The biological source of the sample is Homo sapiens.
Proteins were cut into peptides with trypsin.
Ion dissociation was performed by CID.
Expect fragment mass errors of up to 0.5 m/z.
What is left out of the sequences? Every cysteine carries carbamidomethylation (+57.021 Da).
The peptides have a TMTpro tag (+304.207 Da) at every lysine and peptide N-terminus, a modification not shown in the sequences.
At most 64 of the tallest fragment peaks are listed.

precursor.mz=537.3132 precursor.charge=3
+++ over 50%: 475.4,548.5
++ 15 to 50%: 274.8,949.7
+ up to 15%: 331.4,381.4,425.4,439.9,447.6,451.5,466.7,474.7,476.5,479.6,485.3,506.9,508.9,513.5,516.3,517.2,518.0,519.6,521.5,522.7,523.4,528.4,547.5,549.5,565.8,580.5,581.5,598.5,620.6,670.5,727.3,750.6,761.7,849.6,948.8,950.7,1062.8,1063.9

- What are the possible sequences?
  1. NQLCEIPK 95%

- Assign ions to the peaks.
  475.4  b5++
548.5  y2
949.7  b5
1062.8  b6
451.5  y1
549.5  y2 isotope
580.5  b7++
547.5  b2

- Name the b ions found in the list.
  b2, b5, b6 and b7.

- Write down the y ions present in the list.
  y1 and y2.